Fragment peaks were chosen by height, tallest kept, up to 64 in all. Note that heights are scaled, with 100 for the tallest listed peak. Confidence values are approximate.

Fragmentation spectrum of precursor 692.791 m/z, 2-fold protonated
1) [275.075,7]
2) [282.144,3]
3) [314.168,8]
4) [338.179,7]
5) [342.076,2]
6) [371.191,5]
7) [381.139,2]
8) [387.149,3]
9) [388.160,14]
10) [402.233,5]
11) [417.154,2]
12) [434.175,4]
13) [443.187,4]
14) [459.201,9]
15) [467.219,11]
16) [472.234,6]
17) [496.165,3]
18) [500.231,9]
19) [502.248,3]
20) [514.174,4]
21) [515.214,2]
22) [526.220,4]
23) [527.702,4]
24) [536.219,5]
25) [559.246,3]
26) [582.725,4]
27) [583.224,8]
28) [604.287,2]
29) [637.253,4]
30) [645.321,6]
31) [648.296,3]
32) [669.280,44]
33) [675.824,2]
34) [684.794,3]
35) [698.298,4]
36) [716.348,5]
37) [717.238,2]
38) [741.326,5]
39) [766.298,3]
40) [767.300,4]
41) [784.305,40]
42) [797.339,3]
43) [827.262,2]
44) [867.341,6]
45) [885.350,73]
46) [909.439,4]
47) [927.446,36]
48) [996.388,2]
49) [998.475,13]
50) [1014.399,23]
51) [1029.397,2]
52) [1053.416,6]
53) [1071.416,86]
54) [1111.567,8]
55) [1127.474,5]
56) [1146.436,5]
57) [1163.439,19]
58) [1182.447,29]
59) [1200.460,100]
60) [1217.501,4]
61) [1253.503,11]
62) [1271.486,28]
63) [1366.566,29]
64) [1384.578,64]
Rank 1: LAEGETDSDEYR (confidence 99%)
Formula: C56H85N15O26
Calculated monoisotopic mass: 1383.5790 Da
Share of listed intensity explained: 71%
Precursor neutral mass: 1383.567 Da
Order not fixed by the main ion series: S8-D9, Y11-R12
Identified fragments: {"1200.460": "y10", "1071.416": "y9", "885.350": "y7", "1384.578": "precursor", "669.280": "y5", "784.305": "y6", "1182.447": "y10-H2O", "1271.486": "y11", "1014.399": "y8", "467.219": "y3", "1253.503": "y11-H2O", "500.231": "b5", "314.168": "b3", "338.179": "y2", "1053.416": "y9-H2O", "472.234": "a5", "867.341": "y7-H2O", "371.191": "b4", "536.219": "y9++", "527.702": "y9-NH3++", "434.175": "y7-H2O++", "443.187": "y7++", "698.298": "b7-H2O", "387.149": "internal AEGE", "766.298": "y6-H2O", "1029.397": "b10-H2O", "996.388": "y8-H2O"}

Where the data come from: Proteins were digested with trypsin. Data acquired on timsTOF Pro.